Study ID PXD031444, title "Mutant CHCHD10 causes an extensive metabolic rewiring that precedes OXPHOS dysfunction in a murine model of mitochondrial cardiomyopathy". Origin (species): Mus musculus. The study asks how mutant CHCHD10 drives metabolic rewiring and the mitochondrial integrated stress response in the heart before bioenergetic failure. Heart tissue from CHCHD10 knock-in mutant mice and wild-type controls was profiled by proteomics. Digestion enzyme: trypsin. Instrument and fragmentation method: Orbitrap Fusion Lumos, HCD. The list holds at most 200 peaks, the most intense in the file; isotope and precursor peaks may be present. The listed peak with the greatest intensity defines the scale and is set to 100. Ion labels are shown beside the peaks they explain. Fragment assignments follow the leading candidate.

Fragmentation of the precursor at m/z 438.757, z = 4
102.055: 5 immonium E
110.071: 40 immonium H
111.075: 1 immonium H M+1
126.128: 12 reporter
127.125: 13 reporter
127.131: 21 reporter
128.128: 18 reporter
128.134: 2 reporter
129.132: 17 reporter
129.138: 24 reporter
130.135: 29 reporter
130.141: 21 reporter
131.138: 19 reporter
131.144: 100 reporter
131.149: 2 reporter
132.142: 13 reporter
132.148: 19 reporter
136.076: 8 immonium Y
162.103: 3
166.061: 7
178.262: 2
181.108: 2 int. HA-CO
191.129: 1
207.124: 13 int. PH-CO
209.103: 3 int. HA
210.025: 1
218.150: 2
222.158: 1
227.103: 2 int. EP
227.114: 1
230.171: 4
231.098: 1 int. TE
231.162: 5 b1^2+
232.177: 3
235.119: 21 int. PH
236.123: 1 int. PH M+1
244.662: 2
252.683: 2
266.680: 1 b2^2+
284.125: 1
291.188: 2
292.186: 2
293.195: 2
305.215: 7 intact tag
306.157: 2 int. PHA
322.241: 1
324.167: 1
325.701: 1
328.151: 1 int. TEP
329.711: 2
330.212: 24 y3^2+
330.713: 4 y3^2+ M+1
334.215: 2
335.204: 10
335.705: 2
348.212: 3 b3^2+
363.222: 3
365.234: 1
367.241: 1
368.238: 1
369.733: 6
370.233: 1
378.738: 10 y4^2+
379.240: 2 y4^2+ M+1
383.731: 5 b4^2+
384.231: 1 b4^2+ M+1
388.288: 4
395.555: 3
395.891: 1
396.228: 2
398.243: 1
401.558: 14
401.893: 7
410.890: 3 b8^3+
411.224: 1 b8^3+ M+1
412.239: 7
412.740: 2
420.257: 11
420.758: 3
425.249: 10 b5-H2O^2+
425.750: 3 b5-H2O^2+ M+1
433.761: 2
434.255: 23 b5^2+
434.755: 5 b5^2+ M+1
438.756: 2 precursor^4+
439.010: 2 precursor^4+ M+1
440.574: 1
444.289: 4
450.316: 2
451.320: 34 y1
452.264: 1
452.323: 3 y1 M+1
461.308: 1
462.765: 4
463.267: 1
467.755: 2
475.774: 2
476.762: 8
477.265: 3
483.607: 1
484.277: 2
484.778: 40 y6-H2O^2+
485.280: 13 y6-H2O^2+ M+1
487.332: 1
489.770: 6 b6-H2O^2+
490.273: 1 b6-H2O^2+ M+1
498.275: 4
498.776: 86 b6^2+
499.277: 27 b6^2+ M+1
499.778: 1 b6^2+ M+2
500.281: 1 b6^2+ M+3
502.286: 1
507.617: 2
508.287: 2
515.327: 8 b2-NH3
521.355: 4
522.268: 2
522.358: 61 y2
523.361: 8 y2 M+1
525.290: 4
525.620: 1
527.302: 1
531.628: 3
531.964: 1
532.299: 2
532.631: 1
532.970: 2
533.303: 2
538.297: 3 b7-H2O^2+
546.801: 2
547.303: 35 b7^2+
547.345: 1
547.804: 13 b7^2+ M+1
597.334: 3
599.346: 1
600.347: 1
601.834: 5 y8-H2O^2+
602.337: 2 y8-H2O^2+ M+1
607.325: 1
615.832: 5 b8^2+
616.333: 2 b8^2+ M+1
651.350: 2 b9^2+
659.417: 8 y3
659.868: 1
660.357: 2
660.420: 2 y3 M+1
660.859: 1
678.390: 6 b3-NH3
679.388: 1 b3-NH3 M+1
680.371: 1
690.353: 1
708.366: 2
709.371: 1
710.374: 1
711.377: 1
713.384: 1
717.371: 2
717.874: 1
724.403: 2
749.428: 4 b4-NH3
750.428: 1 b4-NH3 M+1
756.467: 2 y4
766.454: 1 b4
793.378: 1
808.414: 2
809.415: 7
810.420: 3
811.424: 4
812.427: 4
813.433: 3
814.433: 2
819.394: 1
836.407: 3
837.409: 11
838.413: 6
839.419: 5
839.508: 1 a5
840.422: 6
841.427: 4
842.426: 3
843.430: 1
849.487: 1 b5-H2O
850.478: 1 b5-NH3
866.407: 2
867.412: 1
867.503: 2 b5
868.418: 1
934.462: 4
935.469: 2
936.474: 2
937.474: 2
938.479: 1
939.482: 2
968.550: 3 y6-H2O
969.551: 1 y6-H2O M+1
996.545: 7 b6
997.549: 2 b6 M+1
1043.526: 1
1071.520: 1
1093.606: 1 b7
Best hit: [+304.2071]-RAYATEPHAK[+304.2071] (99%)
PTMs: a TMTpro tag on the N-terminus and a TMTpro tag on K10
Chemical formula: C66[13C]14H128N18[15N]4O21
Share of listed intensity explained: 75%
Backbone bonds with an ion: 9 of 9
Protein match: Troponin I, cardiac muscle (Tnni3, P48787)
Location: 28-37
Protein's organism: Mus musculus